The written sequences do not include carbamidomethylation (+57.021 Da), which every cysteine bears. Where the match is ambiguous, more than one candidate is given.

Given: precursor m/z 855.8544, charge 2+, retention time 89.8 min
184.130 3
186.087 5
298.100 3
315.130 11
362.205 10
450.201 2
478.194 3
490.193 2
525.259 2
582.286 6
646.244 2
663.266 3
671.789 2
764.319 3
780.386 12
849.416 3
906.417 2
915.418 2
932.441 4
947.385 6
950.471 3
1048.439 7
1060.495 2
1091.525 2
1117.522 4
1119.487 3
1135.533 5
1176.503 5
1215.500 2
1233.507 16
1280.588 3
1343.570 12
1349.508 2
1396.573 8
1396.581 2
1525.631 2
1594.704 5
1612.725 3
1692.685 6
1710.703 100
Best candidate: ANEYGGATS[+79.9663]PTGYSQK
ID confidence: confident
Mods: phosphorylation on S9
Theoretical neutral mass: 1709.6934 Da
Matched intensity: 79%
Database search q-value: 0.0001
Observed mass: 1709.694 Da
Fragment ions:
362.205 → y3
525.259 → y4
582.286 → y5
780.386 → y7
947.385 → y8
1048.439 → y9
1119.487 → y10
1176.503 → y11
1233.507 → y12
1396.581 → y13
1525.631 → y14
186.087 → b2
315.130 → b3
478.194 → b4
663.266 → b7
764.319 → b8
1349.508 → b13
849.416 → y8-H3PO4
950.471 → y9-H3PO4
1135.533 → y12-H3PO4
1215.500 → y12-H2O
298.100 → b3-NH3
646.244 → b7-NH3
450.201 → a4
1710.703 → precursor

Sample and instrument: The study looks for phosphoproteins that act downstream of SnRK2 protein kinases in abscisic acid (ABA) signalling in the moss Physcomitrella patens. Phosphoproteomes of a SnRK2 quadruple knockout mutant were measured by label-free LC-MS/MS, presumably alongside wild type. Digestion protease: trypsin. The experiment used TripleTOF 5600 as its mass spectrometer.